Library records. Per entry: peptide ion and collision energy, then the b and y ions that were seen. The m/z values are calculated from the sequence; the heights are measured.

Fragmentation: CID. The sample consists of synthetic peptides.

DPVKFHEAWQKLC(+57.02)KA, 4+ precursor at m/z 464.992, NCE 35
1238.60 1 b10
1133.58 1 y9
1110.54 1 b9
1004.53 1 y8
933.50 1 y7
924.46 1 b8
884.45 1 b14^2
871.46 1 y14^2
853.42 1 b7
822.94 1 y13^2
820.41 1 b13^2
773.40 4 y12^2
747.42 2 y6
740.39 3 b12^2
724.38 3 b6
709.36 25 y11^2
683.85 5 b11^2
635.82 12 y10^2
619.80 13 b10^2
619.36 13 y5
589.97 36 b14^3
587.32 5 b5
581.31 23 y14^3
567.29 44 y9^2
555.77 11 b9^2
548.96 100 y13^3
547.27 7 b13^3
515.94 49 y12^3
502.77 22 y8^2
493.93 4 b12^3
491.26 23 y4
473.24 13 y11^3
456.23 67 b11^3
427.21 25 b7^2
413.54 11 b10^3
378.53 15 y9^3
378.18 15 y3
374.21 4 y6^2
362.69 13 b6^2
312.16 9 b3
310.18 3 y5^2
308.82 1 b8^3
294.16 6 b5^2
285.14 3 b7^3
249.81 1 y6^3
246.14 7 y4^2
242.13 1 b6^3
218.15 3 y2
213.09 17 b2
207.12 1 y5^3
189.59 1 y3^2

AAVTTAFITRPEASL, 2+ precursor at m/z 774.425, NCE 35
1416.75 1 b14
1405.77 1 y13
1329.72 3 b13
1306.70 1 y12
1258.68 2 b12
1205.65 2 y11
1129.64 1 b11
1104.60 4 y10
1033.57 45 y9
1032.58 100 b10
886.50 11 y8
876.48 11 b9
708.88 13 b14^2
703.39 1 y13^2
672.37 25 y6
665.36 7 b13^2
662.35 4 b7
653.85 2 y12^2
629.84 1 b12^2
603.33 1 y11^2
565.32 1 b11^2
552.81 1 y10^2
517.29 11 y9^2
516.27 67 y5
515.28 3 b6
444.25 1 b5
419.21 1 y4
343.20 1 b4
290.17 1 y3
242.15 1 b3
219.13 1 y2

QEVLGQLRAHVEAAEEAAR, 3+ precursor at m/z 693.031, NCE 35
1360.73 1 b12
1153.56 3 y11
1132.62 1 b10
1082.52 1 y10
995.56 2 b9
975.01 7 y18^2
951.99 3 b18^2
945.46 28 y9
924.53 1 b8
916.47 2 b17^2
910.49 76 y17^2
860.96 71 y16^2
846.40 53 y8
816.43 5 b15^2
804.42 100 y15^2
775.91 5 y14^2
768.43 1 b7
751.91 5 b14^2
717.35 34 y7
716.39 5 b13^2
711.88 13 y13^2
655.34 16 b6
655.33 16 y12^2
646.32 25 y6
616.35 19 b11^2
577.28 5 y11^2
575.28 16 y5
566.81 10 b10^2
541.76 6 y10^2
527.28 2 b5
498.29 1 b9^2
473.24 5 y9^2
470.26 2 b4
462.77 1 b8^2
446.24 12 y4
359.18 1 y7^2
357.18 8 b3
317.19 10 y3
288.14 1 y5^2
258.11 5 b2
246.16 1 y2
223.62 1 y4^2

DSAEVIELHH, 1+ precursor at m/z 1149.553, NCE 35
1034.53 26 y9
994.48 100 b9
947.49 3 y8
876.46 3 y7
857.43 24 b8
747.41 7 y6
744.34 20 b7
648.35 4 y5
615.30 5 b6
535.26 5 y4
502.21 3 b5
406.22 4 y3
403.15 1 b4

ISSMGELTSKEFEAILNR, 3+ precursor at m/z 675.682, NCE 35
1510.71 1 b14
1420.78 1 y12
1310.63 3 b12
1307.70 1 y11
1206.65 1 y10
1163.56 9 b11
1119.62 1 y9
1034.52 5 b10
991.52 10 y8
956.48 92 y17^2
925.96 22 b17^2
912.96 92 y16^2
906.42 73 b9
869.45 55 y15^2
868.94 65 b16^2
862.48 42 y7
819.39 18 b8
812.40 100 b15^2
803.93 48 y14^2
775.41 19 y13^2
755.86 93 b14^2
720.34 57 b13^2
718.34 19 b7
715.41 42 y6
710.89 21 y12^2
655.82 57 b12^2
654.35 63 y11^2
605.26 28 b6
603.83 37 y10^2
586.37 80 y5
582.28 39 b11^2
560.31 20 y9^2
515.33 49 y4
496.26 8 y8^2
476.22 11 b5
431.74 16 y7^2
419.20 2 b4
402.25 59 y3
358.21 8 y6^2
289.16 17 y2
288.16 8 b3
258.17 9 y4^2
201.12 6 b2

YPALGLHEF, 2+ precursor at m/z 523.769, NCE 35
883.47 7 y8
881.45 33 b8
786.41 24 y7
752.41 10 b7
715.38 10 y6
615.35 3 b6
602.29 22 y5
545.27 2 y4
502.27 5 b5
445.24 8 b4
442.24 54 y8^2
441.23 100 b8^2
432.19 19 y3
376.71 7 b7^2
358.19 5 y6^2
332.16 7 b3
295.13 3 y2
261.12 9 b2
166.09 15 y1